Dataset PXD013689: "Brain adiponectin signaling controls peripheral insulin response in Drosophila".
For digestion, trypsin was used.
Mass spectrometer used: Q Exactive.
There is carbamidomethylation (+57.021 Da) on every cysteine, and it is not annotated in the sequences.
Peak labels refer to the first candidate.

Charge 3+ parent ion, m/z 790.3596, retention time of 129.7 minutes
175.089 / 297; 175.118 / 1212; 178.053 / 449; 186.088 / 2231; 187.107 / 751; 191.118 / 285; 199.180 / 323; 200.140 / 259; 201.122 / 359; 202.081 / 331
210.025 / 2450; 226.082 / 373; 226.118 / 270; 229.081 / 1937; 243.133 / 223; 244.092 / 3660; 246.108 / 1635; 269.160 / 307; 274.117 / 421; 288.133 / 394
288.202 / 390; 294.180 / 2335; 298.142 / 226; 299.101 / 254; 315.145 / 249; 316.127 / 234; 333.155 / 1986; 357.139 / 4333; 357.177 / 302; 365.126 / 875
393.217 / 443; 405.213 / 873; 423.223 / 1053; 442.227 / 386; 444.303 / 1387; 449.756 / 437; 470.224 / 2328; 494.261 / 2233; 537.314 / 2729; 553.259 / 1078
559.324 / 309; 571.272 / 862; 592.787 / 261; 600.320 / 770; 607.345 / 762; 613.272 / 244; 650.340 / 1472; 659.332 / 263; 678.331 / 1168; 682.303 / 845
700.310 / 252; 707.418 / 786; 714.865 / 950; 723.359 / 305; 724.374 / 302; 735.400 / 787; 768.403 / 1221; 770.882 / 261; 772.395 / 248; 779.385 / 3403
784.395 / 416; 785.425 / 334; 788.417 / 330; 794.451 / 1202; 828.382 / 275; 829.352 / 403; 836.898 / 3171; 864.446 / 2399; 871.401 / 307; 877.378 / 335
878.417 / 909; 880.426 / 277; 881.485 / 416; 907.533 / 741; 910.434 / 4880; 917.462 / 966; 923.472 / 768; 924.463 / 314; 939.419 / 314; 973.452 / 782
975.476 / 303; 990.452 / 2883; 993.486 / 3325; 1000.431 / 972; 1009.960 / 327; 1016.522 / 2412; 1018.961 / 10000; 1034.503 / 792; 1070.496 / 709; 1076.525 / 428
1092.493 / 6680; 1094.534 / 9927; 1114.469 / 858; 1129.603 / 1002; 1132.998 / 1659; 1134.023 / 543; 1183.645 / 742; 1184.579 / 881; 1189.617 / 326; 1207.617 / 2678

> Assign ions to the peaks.
175.118 is y1, 288.202 is y2, 444.303 is y3, 559.324 is y4, 785.425 is y6, 393.217 is y6++, 449.756 is y7++, 650.340 is y11++, 714.865 is y12++, 779.385 is y13++, 836.898 is y14++, 910.434 is y15++, 990.452 is y16++, 1018.961 is y17++, 1092.493 is y18++, 186.088 is b2, 333.155 is b3, 768.403 is y6-NH3, 881.485 is y7-NH3, 828.382 is y14-NH3++, 1009.960 is y17-H2O++, 315.145 is b3-H2O, 316.127 is b3-NH3, 365.126 is FGC internal

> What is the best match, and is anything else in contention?
NAFGCFDEENMGVLPEDRLR
Match probability: 0.99
Lower-ranked matches: none
Further peaks fit a co-eluting peptide: AEERAEQGENKIVELEEELR, charge 3, m/z 791.06; its peaks: 788.417 is y6, 1000.431 is b9, 1016.522 is y8, 1114.469 is b10, 1129.603 is y9